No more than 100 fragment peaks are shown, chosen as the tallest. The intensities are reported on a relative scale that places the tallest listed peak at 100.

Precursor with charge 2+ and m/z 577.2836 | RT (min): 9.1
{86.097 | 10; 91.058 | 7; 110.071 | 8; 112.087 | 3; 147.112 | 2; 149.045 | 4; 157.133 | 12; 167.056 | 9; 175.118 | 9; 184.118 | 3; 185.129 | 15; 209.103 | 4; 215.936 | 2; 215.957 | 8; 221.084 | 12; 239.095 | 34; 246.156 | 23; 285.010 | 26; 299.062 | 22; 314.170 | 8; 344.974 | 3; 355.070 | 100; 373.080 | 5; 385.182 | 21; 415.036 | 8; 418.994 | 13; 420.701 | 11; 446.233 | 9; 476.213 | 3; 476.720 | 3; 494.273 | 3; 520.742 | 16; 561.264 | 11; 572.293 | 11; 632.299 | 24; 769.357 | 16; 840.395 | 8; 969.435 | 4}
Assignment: IAEAHADAEAR [near certain]
Mods: none
Mass error: +0.3 ppm
Intensity explained: 44%
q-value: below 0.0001
Protein match: Uncharacterized protein (FRAAL3687, Q0RJI2)
Taxon: Frankia alni
Precursor neutral mass: 1152.553 Da
Annotated peaks: 86.097 is L/I immonium, 110.071 is H immonium, 112.087 is R-NH3 immonium, 157.133 is a2, 175.118 is y1, 185.129 is b2, 209.103 is int. AH, 246.156 is y2, 314.170 is b3, 385.182 is y7++, 420.701 is y8++, 446.233 is y4, 476.213 is y9-H2O++, 476.720 is y9-H2O++ isotope, 520.742 is y10++, 561.264 is y5, 632.299 is y6, 769.357 is y7, 840.395 is y8, 969.435 is y9

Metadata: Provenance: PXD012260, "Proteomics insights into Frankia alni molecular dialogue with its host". organism=Frankia alni ACN14a. Recorded for this sample: strain: ACN14a. Digestion enzyme: trypsin. Instrument = Q Exactive.